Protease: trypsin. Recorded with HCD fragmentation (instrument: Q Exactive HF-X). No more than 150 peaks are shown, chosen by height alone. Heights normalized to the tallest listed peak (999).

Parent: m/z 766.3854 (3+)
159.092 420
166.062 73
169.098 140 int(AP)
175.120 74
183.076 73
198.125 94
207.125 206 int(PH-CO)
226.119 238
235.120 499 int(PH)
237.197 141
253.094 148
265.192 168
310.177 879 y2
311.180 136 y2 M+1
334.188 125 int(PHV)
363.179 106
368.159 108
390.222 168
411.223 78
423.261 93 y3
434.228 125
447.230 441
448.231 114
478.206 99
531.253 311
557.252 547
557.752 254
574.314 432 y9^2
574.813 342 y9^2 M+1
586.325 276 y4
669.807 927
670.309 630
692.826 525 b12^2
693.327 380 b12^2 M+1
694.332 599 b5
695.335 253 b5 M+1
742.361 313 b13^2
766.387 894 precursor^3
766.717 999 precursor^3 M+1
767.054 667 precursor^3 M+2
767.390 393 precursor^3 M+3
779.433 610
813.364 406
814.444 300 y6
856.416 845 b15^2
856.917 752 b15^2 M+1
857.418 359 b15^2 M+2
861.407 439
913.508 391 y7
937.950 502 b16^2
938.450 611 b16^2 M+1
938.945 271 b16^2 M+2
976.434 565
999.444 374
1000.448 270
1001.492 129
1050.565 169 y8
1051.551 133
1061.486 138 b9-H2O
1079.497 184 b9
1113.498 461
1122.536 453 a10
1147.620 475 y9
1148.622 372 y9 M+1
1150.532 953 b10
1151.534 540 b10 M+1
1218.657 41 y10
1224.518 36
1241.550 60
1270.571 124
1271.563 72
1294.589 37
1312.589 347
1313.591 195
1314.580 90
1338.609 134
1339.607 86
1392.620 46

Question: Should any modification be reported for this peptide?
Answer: No modifications to list.

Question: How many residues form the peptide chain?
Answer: Residue count: 19.

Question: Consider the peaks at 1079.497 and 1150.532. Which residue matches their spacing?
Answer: A difference of 71.035 is observed; it matches alanine (A), residue mass 71.037.

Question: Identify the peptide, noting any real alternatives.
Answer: RPNYYPSNSAPHVIDYIYK [0.99]

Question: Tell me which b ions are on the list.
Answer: b5, b9, b10, b12, b13, b15 and b16.

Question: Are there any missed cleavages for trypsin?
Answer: None.

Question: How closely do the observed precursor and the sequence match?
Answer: From the calculated m/z, 766.3832, an error of +2.9 ppm follows.

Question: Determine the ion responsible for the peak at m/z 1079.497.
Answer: The ion at m/z 1079.497 is b9, corresponding to the first 9 residues (RPNYYPSNS), charge 1+.